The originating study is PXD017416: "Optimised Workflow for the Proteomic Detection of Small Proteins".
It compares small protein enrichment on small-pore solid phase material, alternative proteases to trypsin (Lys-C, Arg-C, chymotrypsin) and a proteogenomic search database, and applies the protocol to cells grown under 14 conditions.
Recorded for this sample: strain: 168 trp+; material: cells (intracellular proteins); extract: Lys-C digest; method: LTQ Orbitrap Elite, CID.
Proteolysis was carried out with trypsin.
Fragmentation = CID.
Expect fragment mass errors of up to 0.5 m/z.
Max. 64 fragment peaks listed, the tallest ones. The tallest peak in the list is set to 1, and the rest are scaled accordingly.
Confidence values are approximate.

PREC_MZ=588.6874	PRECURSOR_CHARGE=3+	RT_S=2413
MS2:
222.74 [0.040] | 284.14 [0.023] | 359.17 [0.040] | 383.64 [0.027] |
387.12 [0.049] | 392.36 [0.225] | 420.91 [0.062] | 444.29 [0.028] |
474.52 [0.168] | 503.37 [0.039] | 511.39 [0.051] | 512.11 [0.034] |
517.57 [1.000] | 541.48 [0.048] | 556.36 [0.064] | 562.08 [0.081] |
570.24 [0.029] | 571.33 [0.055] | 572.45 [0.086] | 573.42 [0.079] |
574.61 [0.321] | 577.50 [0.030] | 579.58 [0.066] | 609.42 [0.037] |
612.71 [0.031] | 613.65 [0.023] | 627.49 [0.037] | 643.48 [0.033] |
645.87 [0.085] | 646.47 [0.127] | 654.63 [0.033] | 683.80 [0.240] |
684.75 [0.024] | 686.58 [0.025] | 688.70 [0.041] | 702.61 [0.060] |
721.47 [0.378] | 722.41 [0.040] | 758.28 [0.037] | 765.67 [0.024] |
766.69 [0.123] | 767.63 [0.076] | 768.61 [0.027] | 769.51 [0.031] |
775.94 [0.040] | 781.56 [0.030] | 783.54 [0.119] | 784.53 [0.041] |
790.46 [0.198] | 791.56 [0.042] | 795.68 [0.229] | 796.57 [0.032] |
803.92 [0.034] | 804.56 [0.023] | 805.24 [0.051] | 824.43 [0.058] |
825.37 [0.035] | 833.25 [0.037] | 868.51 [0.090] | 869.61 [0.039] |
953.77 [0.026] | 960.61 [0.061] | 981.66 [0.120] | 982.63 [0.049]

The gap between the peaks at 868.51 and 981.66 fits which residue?
With a residue mass of 113.08, leucine or isoleucine (L/I) matches the gap of 113.15.

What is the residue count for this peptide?
15 residues long.

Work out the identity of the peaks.
392.36 (y6^2+), 444.29 (y3), 474.52 (y12^3+), 517.57 (y13^3+), 645.87 (y11-18^2+ or y11-17^2+), 654.63 (y11^2+), 686.58 (y5), 766.69 (y13-18^2+ or y6-17), 769.51 (b7), 783.54 (y6), 784.53 (y6 M+1), 795.68 (b14^2+), 833.25 (y14^2+), 868.51 (b8), 869.61 (b8 M+1), 981.66 (b9), 982.63 (b9 M+1)

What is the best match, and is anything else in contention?
#1 VDELGRVVIPIELRR [99%]

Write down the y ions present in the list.
y3, y5, y6, y11, y12, y13 and y14.

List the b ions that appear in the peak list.
b7, b8, b9 and b14.